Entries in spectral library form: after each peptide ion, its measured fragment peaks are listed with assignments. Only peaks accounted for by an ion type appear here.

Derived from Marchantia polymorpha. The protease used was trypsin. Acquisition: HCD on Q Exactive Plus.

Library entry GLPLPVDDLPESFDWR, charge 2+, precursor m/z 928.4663
120.08 5 imm. F
143.12 8 a2
169.13 15 internal PV-CO
171.11 6 b2
175.12 7 y1
183.15 39 internal LP-CO
197.13 10 internal PV
211.14 24 internal LP
268.16 57 b3
308.20 3 internal PLP
312.15 12 internal PVD
353.25 12 a4
361.20 48 y2
381.25 7 b4
407.26 3 internal PLPV
427.18 19 internal PVDD
476.22 3 y3
522.29 3 internal PLPVD
540.26 18 internal PVDDL
576.23 3 internal PESFD
637.31 3 internal PLPVDD
710.32 7 y5
729.33 4 y12-H2O^2
738.34 72 y12^2
794.89 5 y13^2
843.41 20 y14^2
936.42 70 y7
1049.50 19 y8
1164.53 14 y9
1279.56 24 y10
1378.62 8 y11
1475.68 100 y12
1588.76 7 y13
How sure: very high, 99%

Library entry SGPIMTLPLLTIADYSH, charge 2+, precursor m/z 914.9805
136.07 11 imm. Y
156.08 7 y1
183.15 29 internal PI-CO
211.14 6 internal PI
215.14 5 internal TL
242.11 16 b3
243.11 6 y2
268.16 7 internal GPI
327.20 22 a4
337.18 10 b4-H2O
342.18 6 internal PIM
355.20 11 b4
458.24 5 a5
486.23 14 b5
521.19 9 y4
559.29 8 a6
569.27 12 b6-H2O
587.29 8 b6
592.23 15 y5
682.35 20 b7-H2O
700.36 9 b7
705.31 9 y6
806.37 6 y7
1129.58 100 y10
1242.65 14 y11
1343.70 16 y12
1474.75 11 y13
How sure: very high, 99%

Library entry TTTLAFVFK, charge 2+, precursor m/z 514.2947
120.08 30 imm. F
129.10 33 y1-H2O
130.09 100 y1-NH3
147.11 40 y1
175.11 87 a2
185.09 32 b2-H2O
185.13 8 internal LA
187.14 17 internal TL-CO
197.13 8 internal TL-H2O
203.10 40 b2
215.14 12 internal TL
219.11 10 internal AF
276.17 6 y2-H2O
286.14 25 b3-H2O
286.17 18 internal TLA
294.18 46 y2
318.18 13 internal AFV
332.19 15 internal LAF
393.25 18 y3
431.27 6 internal LAFV
433.24 17 internal TLAF
540.32 24 y4
611.35 58 y5
724.44 40 y6
825.48 72 y7
926.53 7 y8
How sure: very high, 99%

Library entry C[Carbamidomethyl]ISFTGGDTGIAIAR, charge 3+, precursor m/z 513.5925
120.08 24 imm. F
131.08 4 internal TG-CO
133.04 8 a1
143.12 19 internal GI-CO
157.13 9 internal IA-CO
158.09 5 y1-NH3
159.08 9 internal TG
171.11 10 internal GI
175.12 22 y1
183.11 5 internal IS-H2O
185.13 9 internal IA
199.07 5 internal DT-H2O
201.12 5 internal IS
207.11 11 internal SF-CO
216.10 5 internal TGG
217.08 4 internal DT
229.13 8 y2-NH3
230.08 6 internal GGD
235.11 8 internal SF
242.15 4 internal GIA
246.13 50 a2
246.16 16 y2
274.12 16 b2
331.12 7 internal TGGD
336.16 4 internal SFT
343.14 6 b3-H2O
359.24 28 y3
361.15 6 b3
430.28 100 y4
490.21 7 b4-H2O
543.36 24 y5
591.25 5 b5-H2O
600.38 56 y6
609.27 5 b5
701.43 8 y7
838.34 5 b8
912.48 11 y10-H2O
913.47 4 y10-NH3
978.40 4 b10-H2O
How sure: very high, 99%

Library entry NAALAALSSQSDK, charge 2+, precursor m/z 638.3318
101.07 13 imm. Q
129.10 54 y1-H2O
130.09 26 y1-NH3
147.11 82 y1
158.09 39 a2
186.09 90 b2
229.13 21 a3
256.17 14 internal AAL
257.12 100 b3
327.20 10 internal AALA
349.17 14 y3
370.21 23 b4
441.25 13 b5
495.25 9 b6-NH3
512.28 9 b6
564.26 17 y5
651.29 46 y6
764.38 36 y7
835.42 63 y8
906.45 98 y9
1019.54 45 y10
1090.57 27 y11
How sure: very high, 99%